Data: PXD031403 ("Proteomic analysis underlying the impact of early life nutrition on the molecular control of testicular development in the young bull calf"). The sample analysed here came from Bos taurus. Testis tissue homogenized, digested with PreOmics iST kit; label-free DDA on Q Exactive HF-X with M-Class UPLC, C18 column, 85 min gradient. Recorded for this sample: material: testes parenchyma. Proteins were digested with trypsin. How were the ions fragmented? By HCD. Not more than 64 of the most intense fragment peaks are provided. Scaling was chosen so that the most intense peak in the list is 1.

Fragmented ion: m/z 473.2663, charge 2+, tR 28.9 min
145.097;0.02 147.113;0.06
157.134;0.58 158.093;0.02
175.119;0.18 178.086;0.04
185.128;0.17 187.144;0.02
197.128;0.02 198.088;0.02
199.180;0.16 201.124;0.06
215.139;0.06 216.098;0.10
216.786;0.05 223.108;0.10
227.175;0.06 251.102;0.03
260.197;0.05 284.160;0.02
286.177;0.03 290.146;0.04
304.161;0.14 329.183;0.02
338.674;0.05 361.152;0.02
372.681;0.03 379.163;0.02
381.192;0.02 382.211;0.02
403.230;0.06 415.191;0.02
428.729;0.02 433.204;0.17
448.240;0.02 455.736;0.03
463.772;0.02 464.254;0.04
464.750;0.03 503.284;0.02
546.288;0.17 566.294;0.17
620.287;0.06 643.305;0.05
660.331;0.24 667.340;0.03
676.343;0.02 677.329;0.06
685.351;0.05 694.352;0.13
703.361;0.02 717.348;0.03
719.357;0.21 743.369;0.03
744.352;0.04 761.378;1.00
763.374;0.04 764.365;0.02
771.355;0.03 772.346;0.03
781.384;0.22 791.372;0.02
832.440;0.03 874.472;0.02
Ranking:
- IIVGDATEK: highly likely, 90%
Modifications: none; Matched intensity: 12%; Bonds covered: 5 of 8; Observed mass: 944.518 Da; Order taken from the database: G4-D5, A6-E8
Assigned peaks:
y(1) 147.113
y(4) 448.240
y(6) 620.287
y(7) 719.357
y(8) 832.440
b(2) 227.175
a(2) 199.180
precursor-NH3²⁺ 464.750
Probable co-eluting peptide: YSQYLDR (2+), giving y(1) 175.119, b(2) 251.102, y(2) 290.146, b(3) 379.163, y(3) 403.230, y(4) 566.294, y(5) 694.352, y(6) 781.384